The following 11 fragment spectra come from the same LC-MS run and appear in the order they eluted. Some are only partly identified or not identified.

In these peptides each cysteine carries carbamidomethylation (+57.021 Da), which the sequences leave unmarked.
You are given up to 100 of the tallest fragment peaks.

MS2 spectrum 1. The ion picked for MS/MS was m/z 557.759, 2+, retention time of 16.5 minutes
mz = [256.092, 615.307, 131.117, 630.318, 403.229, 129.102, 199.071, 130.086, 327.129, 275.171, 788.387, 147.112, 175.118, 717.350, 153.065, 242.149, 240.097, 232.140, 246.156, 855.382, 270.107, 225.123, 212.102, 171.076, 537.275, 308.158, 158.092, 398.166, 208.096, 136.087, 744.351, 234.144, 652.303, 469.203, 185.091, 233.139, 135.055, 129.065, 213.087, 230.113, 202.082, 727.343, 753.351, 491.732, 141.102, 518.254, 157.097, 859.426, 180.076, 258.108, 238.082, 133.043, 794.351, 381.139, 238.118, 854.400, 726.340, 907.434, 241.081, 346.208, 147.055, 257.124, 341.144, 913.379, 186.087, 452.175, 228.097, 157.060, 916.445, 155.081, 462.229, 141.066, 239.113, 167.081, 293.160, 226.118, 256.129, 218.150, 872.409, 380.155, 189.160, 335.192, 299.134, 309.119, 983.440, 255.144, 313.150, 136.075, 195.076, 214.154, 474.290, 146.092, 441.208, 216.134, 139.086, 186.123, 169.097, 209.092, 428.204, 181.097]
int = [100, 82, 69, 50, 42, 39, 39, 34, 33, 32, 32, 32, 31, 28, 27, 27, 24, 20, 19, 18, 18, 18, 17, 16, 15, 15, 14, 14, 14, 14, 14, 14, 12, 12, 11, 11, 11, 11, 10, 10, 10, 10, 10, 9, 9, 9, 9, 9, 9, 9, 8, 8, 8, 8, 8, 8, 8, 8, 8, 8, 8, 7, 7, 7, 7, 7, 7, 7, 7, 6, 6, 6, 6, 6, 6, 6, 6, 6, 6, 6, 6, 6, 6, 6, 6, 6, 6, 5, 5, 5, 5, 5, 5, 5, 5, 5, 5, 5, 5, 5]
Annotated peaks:
256.092: b3
630.318: y6
199.071: b2
327.129: b4
788.387: y8
175.118: y1
717.350: y7
232.140: y2
212.102: internal AAS-H2O
171.076: a2
158.092: y1-NH3
398.166: b5
230.113: internal AAS
859.426: y9
238.082: b3-H2O
238.118: internal ASP-H2O
257.124: internal GGAA
186.087: internal GGA
228.097: a3
916.445: y10
462.229: y4
256.129: internal ASP
380.155: b5-H2O
299.134: a4
309.119: b4-H2O
Top candidate: [Delta:H(2)C(2)]-DGGAASPATEGR (70%)
Neutral mass: 1113.503 Da

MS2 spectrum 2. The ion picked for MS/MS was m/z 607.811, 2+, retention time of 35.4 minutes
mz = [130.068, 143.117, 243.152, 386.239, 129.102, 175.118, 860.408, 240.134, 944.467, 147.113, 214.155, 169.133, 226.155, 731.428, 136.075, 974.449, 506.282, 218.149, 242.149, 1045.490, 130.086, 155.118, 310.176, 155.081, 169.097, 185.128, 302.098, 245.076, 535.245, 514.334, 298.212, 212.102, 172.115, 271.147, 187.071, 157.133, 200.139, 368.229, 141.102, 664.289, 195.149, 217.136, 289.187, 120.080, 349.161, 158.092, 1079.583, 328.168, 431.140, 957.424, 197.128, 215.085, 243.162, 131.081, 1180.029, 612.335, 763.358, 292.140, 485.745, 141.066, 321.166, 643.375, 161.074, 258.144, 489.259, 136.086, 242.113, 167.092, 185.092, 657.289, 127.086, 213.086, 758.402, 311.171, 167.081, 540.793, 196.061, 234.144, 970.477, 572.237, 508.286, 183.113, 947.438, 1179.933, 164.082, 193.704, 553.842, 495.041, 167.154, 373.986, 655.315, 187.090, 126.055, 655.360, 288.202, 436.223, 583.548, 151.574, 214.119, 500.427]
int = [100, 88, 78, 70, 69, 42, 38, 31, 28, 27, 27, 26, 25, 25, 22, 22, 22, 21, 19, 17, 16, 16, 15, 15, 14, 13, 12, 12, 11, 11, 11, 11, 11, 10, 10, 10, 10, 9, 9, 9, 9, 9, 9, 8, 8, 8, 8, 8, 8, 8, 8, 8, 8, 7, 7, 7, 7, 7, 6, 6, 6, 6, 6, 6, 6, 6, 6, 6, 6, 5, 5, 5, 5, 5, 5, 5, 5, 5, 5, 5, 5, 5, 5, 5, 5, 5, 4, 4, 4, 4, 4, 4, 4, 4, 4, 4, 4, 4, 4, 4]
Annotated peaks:
243.152: a2
386.239: y4
129.102: y1-H2O
240.134: internal PAA
944.467: y9
147.113: y1
218.149: y2
130.086: y1-NH3
302.098: internal GED
514.334: y5
271.147: b2
200.139: y2-H2O
368.229: y4-H2O
289.187: y3
328.168: b3
431.140: internal GEDE
643.375: y6
758.402: y7
572.237: b5
Top candidate: [Delta:H(2)C(2)]-LMGEDEKPAAK (90%)
Modified residues: an acetaldehyde adduct on the N-terminus
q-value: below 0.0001
Protein's organism: Homo sapiens
Neutral mass: 1213.607 Da

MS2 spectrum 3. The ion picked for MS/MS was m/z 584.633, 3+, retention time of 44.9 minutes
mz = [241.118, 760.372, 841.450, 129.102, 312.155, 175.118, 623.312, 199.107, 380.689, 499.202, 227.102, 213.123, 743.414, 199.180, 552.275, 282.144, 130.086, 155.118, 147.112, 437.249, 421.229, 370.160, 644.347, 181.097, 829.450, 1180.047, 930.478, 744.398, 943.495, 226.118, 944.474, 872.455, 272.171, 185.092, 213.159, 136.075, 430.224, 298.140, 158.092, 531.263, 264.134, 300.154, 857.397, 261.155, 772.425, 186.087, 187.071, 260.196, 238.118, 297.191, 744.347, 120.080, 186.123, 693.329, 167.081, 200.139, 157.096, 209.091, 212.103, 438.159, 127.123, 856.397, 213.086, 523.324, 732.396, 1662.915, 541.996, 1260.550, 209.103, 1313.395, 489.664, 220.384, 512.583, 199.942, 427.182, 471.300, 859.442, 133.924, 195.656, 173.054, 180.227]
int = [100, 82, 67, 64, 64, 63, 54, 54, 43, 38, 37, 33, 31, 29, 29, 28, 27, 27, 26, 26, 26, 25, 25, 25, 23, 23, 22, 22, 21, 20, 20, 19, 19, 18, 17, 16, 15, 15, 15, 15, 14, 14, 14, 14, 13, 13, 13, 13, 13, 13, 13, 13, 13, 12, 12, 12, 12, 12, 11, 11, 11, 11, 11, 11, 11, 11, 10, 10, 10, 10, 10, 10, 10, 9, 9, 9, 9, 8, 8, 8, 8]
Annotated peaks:
241.118: b2
841.450: y8
175.118: y1
499.202: b4
213.123: a2
282.144: internal PTT-H2O
421.229: y8^2
370.160: b3
744.398: y7
272.171: y2
158.092: y1-NH3
300.154: internal PTT
297.191: internal AKP
471.300: y4
Top candidate: [Delta:H(2)C(2)]-VDEEPTTLPSGEAKPR (90%)
Modified residues: an acetaldehyde adduct on the N-terminus
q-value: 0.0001
Neutral mass: 1750.877 Da

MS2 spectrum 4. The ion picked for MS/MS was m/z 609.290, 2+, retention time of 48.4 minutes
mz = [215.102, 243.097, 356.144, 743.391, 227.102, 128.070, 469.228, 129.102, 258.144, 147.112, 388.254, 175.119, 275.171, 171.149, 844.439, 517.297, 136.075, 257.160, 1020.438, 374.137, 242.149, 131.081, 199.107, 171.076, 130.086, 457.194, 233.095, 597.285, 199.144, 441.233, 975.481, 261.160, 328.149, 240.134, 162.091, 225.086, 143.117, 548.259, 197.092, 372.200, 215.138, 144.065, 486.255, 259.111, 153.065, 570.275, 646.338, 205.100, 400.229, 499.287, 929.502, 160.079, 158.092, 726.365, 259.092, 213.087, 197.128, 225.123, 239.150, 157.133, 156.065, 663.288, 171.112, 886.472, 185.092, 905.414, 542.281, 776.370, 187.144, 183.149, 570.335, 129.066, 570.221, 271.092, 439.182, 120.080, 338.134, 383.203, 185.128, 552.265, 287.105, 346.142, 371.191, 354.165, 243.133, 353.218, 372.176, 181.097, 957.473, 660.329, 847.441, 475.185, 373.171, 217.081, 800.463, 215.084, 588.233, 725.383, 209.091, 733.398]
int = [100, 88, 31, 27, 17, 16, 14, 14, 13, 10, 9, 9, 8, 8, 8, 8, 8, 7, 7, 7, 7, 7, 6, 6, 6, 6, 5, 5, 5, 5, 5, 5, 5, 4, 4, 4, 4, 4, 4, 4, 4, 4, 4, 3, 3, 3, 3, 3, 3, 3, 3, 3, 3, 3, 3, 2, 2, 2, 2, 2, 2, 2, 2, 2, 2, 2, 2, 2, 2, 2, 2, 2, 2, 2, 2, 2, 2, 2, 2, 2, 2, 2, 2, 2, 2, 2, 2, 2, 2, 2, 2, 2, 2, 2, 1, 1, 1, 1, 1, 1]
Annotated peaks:
215.102: a2
243.097: b2
356.144: internal PEE
743.391: y6
227.102: internal PE
469.228: internal PEEL
129.102: y1-H2O
258.144: y2-NH3
147.112: y1
388.254: y3
275.171: y2
844.439: y7
517.297: y4
257.160: y2-H2O
374.137: b3
242.149: internal LQ
199.107: internal TP
130.086: y1-NH3
457.194: internal TPEE
233.095: internal MT
597.285: internal PEELQ
975.481: y8
328.149: internal TPE
225.086: b2-H2O
372.200: y6^2
215.138: internal EL-CO
646.338: y5
205.100: internal MT-CO
499.287: y4-H2O
726.365: y6-NH3
259.092: internal EE
225.123: internal EL-H2O
171.112: internal TP-CO
338.134: internal PEE-H2O
346.142: a3
371.191: internal ELQ
354.165: internal EEL-H2O
243.133: internal EL
372.176: internal EEL
181.097: internal TP-H2O
957.473: y8-H2O
475.185: b4
215.084: internal MT-H2O
725.383: y6-H2O
209.091: internal PE-H2O
Top candidate: [Delta:H(2)C(2)]-SEMTPEELQK (85%)
Modified residues: an acetaldehyde adduct on the N-terminus
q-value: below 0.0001
Protein's organism: Homo sapiens
Neutral mass: 1216.565 Da

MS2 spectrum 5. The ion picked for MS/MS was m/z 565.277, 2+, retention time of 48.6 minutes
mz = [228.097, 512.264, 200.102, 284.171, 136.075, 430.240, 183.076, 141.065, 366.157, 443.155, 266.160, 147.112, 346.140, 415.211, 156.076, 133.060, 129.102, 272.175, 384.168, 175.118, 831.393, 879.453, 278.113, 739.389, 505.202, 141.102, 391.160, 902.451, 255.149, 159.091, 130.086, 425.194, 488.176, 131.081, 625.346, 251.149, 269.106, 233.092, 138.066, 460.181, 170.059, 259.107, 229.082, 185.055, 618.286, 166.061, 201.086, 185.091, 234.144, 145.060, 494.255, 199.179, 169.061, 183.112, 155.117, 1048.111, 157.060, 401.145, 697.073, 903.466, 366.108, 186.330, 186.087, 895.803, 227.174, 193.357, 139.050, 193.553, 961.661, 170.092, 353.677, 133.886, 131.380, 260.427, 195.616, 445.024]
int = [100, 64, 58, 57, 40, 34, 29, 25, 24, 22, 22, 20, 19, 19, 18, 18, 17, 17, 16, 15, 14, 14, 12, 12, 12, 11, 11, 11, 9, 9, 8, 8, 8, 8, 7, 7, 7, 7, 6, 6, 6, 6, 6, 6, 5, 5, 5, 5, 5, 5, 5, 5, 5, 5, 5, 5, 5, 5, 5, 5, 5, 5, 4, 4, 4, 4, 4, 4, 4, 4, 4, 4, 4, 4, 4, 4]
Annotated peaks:
228.097: b2
512.264: y4
200.102: a2
284.171: y2
136.075: imm. Y
366.157: internal PMH
266.160: y2-H2O
147.112: y1
415.211: y3
129.102: y1-H2O
278.113: internal NY
739.389: y6
505.202: b4
391.160: b3
902.451: y7
130.086: y1-NH3
488.176: b4-NH3
625.346: y5
269.106: internal MH
618.286: b5
494.255: y4-H2O
Top candidate: [Delta:H(2)C(2)]-SNYNLPMHK (85%)
Modified residues: an acetaldehyde adduct on the N-terminus
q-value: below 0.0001
Protein's organism: Homo sapiens
Neutral mass: 1128.539 Da

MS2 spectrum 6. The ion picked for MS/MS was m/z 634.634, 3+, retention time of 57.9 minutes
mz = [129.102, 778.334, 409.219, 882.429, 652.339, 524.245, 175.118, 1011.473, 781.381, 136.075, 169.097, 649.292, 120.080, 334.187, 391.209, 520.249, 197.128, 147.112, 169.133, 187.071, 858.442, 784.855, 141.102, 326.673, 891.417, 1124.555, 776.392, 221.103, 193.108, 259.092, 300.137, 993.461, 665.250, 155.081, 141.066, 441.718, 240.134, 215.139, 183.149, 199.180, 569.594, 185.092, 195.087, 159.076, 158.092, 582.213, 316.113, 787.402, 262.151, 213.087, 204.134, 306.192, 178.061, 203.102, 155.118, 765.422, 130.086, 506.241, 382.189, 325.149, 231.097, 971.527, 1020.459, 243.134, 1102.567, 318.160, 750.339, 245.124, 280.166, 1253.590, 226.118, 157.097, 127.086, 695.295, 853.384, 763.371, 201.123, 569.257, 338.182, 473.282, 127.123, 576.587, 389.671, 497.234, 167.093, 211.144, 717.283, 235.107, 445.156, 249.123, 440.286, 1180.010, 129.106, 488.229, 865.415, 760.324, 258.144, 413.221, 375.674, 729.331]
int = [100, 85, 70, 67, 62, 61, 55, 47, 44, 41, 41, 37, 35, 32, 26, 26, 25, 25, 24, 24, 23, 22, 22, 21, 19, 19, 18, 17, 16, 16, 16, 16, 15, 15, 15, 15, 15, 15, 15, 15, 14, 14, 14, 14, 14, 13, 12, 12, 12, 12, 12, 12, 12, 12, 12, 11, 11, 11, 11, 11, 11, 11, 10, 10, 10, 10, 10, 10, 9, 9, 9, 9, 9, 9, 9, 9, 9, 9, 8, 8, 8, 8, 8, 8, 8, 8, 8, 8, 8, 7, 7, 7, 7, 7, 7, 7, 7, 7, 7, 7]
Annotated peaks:
778.334: b7
409.219: y3
882.429: y7
652.339: y5
524.245: y4
175.118: y1
1011.473: y8
781.381: y6
649.292: b6
120.080: imm. F
334.187: b3
391.209: b4
520.249: b5
197.128: b2
169.133: a2
187.071: internal GE
784.855: y13^2
326.673: y5^2
891.417: b8
1124.555: y9
259.092: internal EE
993.461: y8-H2O
441.718: y7^2
240.134: internal EK-H2O
215.139: internal EL-CO
569.594: y14^3 13C
195.087: internal GH
159.076: internal GE-CO
158.092: y1-NH3
316.113: internal GEE
262.151: y2
213.087: internal ET-H2O
306.192: a3
203.102: internal ET-CO
506.241: y8^2
382.189: y6-H2O^2
325.149: b6^2
231.097: internal ET
1020.459: b9
243.134: internal EL
318.160: y5-NH3^2
750.339: a7
245.124: y2-NH3
1253.590: y10
853.384: y14^2
763.371: y6-H2O
569.257: y14^3
389.671: b7^2
497.234: y8-H2O^2
167.093: internal GH-CO
235.107: internal FS
445.156: internal GEEE
760.324: b7-H2O
258.144: internal EK
Top candidate: [Delta:H(2)C(2)]-LGHGEEELETEKDFSR (90%)
Modified residues: an acetaldehyde adduct on the N-terminus
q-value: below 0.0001
Protein's organism: Homo sapiens
Neutral mass: 1900.880 Da

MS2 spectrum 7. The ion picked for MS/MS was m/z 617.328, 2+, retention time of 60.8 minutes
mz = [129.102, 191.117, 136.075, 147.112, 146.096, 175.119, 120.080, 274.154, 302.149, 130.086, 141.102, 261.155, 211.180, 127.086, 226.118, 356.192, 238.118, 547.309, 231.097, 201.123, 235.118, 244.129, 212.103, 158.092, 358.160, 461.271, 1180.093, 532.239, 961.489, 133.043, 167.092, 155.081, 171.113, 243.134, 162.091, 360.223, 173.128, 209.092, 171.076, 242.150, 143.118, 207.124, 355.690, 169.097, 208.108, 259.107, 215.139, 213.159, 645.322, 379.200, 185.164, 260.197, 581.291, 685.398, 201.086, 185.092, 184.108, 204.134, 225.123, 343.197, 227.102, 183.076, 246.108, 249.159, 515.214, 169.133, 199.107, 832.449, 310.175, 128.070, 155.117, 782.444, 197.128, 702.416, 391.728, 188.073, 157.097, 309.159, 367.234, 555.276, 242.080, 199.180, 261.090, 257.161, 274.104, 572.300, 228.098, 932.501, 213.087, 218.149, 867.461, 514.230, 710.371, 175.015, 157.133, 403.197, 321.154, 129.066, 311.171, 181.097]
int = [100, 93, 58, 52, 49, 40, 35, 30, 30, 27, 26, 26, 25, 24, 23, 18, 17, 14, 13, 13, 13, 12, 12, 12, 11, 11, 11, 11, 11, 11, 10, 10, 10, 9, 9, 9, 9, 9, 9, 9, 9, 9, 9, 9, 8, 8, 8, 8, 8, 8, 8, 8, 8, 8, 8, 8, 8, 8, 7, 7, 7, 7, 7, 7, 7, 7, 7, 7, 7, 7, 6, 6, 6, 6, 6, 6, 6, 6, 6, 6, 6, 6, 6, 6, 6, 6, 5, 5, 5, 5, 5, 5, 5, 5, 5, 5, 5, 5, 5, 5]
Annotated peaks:
129.102: y1-H2O
147.112: y1
146.096: a1
120.080: imm. F
274.154: a2
302.149: b2
130.086: y1-NH3
261.155: y2
244.129: y2-NH3
461.271: y4
532.239: b4
360.223: y3
645.322: b5
343.197: y3-NH3
515.214: b4-NH3
702.416: y6
572.300: y5-NH3
932.501: y8
514.230: b4-H2O
403.197: b3
Top candidate: [Delta:H(2)C(2)]-FQTEIQTVNK (90%)
Modified residues: an acetaldehyde adduct on the N-terminus
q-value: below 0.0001
Protein's organism: Homo sapiens
Neutral mass: 1232.641 Da

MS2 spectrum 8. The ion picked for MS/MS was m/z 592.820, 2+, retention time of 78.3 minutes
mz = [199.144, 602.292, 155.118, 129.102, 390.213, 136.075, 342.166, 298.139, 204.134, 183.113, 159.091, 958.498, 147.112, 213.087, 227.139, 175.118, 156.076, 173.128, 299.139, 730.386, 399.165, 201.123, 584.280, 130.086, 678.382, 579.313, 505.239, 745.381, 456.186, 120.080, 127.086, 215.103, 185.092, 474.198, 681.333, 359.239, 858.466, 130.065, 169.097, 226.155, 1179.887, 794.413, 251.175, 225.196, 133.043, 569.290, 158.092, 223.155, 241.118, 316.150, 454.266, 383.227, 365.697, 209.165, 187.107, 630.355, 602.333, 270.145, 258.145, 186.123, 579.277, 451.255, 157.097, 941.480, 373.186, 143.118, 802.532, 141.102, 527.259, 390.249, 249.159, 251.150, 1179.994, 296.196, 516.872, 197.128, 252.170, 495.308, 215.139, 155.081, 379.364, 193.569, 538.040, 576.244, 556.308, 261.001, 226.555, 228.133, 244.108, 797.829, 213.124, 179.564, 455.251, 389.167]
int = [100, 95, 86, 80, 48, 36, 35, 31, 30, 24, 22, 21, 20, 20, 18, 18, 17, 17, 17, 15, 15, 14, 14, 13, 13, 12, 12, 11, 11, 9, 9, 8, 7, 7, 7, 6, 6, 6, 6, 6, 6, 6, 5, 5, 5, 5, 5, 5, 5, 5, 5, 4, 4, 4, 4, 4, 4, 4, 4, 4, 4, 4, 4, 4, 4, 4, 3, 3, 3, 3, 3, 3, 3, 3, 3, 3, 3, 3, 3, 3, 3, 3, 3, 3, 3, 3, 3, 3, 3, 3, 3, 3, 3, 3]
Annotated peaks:
199.144: a2
602.292: y5
129.102: y1-H2O
390.213: y3
342.166: b3
204.134: y2
159.091: imm. W
958.498: y8
147.112: y1
213.087: internal PD
227.139: b2
730.386: y6
399.165: internal PDW
584.280: y5-H2O
130.086: y1-NH3
505.239: y4
456.186: internal PDWG
215.103: internal VD
185.092: internal PD-CO
226.155: internal KP
454.266: internal DLKP
365.697: y6^2
187.107: y2-NH3
186.123: y2-H2O
373.186: y3-NH3
527.259: internal KPDW
244.108: internal WG
455.251: b4
Top candidate: [Delta:H(2)C(2)]-TVDLKPDWGK (90%)
Modified residues: an acetaldehyde adduct on the N-terminus
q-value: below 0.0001
Protein's organism: Homo sapiens
Neutral mass: 1183.625 Da

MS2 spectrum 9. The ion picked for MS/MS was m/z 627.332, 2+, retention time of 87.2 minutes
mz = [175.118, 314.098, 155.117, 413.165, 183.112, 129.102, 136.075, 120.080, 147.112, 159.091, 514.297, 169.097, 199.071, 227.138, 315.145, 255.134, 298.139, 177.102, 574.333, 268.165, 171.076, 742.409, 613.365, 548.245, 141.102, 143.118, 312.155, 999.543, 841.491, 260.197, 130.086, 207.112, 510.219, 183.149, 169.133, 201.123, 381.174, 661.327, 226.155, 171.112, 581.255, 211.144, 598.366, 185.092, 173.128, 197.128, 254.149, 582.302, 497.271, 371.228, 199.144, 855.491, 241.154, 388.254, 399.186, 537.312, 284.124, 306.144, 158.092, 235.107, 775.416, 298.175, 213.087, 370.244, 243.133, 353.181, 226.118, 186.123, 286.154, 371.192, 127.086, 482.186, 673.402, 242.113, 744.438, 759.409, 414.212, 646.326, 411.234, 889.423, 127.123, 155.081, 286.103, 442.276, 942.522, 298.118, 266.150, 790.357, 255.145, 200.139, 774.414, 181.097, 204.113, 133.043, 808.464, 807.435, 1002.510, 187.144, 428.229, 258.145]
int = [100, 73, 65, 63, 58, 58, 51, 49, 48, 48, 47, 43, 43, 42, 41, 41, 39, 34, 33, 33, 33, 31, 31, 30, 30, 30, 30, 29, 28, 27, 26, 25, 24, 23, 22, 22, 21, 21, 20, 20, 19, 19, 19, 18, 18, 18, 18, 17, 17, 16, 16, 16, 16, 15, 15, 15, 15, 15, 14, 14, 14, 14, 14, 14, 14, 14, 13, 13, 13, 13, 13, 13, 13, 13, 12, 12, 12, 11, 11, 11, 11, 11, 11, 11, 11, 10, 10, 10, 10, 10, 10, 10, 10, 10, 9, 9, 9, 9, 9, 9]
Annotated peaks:
155.117: a2
413.165: b4
183.112: b2
129.102: y1-H2O
147.112: y1
159.091: imm. W
298.139: b3
574.333: y4
268.165: internal PAV
841.491: y7
260.197: y2
130.086: y1-NH3
510.219: b5
581.255: b6
582.302: internal PAVWQ
371.228: y3-NH3
388.254: y3
284.124: internal DPA
370.244: y3-H2O
673.402: y5
744.438: y6
414.212: internal VWQ
428.229: internal WQL
Top candidate: [Delta:H(2)C(2)]-VGDDPAVWQLK (90%)
Modified residues: an acetaldehyde adduct on the N-terminus
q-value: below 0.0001
Protein's organism: Homo sapiens
Neutral mass: 1252.649 Da

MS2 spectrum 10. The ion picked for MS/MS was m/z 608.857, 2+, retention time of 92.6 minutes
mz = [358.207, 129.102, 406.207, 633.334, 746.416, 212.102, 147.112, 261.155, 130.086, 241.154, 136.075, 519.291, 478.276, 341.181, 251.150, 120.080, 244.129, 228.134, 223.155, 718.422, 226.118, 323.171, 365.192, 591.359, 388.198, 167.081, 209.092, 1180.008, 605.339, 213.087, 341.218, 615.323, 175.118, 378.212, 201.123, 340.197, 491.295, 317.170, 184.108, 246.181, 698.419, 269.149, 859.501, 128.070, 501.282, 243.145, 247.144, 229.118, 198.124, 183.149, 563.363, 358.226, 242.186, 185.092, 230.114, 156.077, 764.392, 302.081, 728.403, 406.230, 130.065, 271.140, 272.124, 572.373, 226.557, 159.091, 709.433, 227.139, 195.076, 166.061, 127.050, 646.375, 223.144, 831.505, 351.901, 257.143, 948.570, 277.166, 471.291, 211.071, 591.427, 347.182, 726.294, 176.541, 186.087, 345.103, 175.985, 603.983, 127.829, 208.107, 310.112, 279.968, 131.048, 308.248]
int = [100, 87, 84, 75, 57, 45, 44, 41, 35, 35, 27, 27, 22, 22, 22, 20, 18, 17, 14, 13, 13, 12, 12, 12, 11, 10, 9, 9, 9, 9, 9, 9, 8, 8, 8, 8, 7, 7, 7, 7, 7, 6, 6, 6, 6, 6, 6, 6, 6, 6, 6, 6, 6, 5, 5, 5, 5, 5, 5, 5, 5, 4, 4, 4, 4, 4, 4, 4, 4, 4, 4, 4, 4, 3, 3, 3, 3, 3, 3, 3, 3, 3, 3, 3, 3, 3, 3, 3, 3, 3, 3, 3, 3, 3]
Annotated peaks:
358.207: y3
129.102: y1-H2O
406.207: b3
633.334: b5
746.416: b6
212.102: internal PN
147.112: y1
261.155: y2
130.086: y1-NH3
241.154: a2
519.291: b4
478.276: internal LHIN
341.181: y3-NH3
251.150: internal LH
244.129: y2-NH3
228.134: internal IN
223.155: internal LH-CO
718.422: a6
365.192: internal HIN
388.198: b3-H2O
605.339: a5
341.218: internal INL
615.323: b5-H2O
378.212: a3
340.197: y3-H2O
491.295: a4
317.170: b5^2
184.108: internal PN-CO
698.419: y6
269.149: b2
859.501: b7
128.070: a1
501.282: b4-H2O
243.145: y2-H2O
728.403: b6-H2O
831.505: a7
471.291: y4
Top candidate: [Delta:H(2)C(2)]-ELHINLIPNK (90%)
Modified residues: an acetaldehyde adduct on the N-terminus
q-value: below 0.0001
Neutral mass: 1215.699 Da

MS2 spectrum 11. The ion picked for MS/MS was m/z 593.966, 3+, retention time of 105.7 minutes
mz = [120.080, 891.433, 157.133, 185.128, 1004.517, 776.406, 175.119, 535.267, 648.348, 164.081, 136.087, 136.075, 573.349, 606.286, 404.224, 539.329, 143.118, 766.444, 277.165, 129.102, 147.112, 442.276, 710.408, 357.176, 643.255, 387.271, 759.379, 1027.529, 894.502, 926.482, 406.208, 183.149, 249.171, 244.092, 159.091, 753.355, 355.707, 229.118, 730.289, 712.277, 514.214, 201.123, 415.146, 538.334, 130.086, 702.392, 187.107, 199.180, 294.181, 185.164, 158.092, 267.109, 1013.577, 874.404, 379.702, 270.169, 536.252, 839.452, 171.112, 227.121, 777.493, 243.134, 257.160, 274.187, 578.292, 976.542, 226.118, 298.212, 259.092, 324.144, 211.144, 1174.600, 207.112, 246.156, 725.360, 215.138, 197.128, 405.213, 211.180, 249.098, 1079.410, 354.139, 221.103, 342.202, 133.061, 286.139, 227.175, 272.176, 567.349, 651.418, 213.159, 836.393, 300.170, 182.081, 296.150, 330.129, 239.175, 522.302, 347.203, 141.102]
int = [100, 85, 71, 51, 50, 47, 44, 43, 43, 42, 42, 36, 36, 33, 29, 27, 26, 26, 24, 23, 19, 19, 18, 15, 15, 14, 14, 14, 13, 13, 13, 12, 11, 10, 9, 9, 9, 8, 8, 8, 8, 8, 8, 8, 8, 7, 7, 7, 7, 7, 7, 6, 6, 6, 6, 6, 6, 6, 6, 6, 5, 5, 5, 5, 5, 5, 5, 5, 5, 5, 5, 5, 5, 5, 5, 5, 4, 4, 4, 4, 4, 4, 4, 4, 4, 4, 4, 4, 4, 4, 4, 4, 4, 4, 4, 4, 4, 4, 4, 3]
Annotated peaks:
120.080: imm. F
175.119: y1
164.081: b1
136.087: a1
573.349: y4
606.286: b5
277.165: b2
710.408: y5
387.271: y3
1027.529: y8
926.482: y7
406.208: b3
249.171: a2
159.091: imm. W
753.355: b6
355.707: y5^2
158.092: y1-NH3
839.452: y6
257.160: y2-NH3
274.187: y2
578.292: a5
1174.600: y9
725.360: a6
354.139: internal SEH
836.393: b7-H2O
330.129: internal EEA
Top candidate: [Delta:H(2)C(2)]-HLEEAFTSEHWLVR (85%)
Modified residues: an acetaldehyde adduct on the N-terminus
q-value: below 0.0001
Protein's organism: Homo sapiens
Neutral mass: 1778.876 Da

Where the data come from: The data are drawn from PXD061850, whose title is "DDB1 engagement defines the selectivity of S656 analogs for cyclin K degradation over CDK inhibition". The sample was obtained from Homo sapiens. The study characterises S656, a molecular glue degrader that drives CRL4-dependent degradation of cyclin K, found in a phenotypic screen of primary acute myeloid leukemia specimens. Whole-proteome mass spectrometry compared OCI-AML5 cells treated for 5 hours with 8 µM S656 or DMSO vehicle in biological triplicate. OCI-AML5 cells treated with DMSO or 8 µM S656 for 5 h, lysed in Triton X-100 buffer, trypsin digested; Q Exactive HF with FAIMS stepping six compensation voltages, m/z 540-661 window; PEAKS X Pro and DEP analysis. Experimental condition: strain: OCI-AML5; material: cells. Proteins were cut into peptides with trypsin. These are HCD spectra acquired on Q Exactive HF.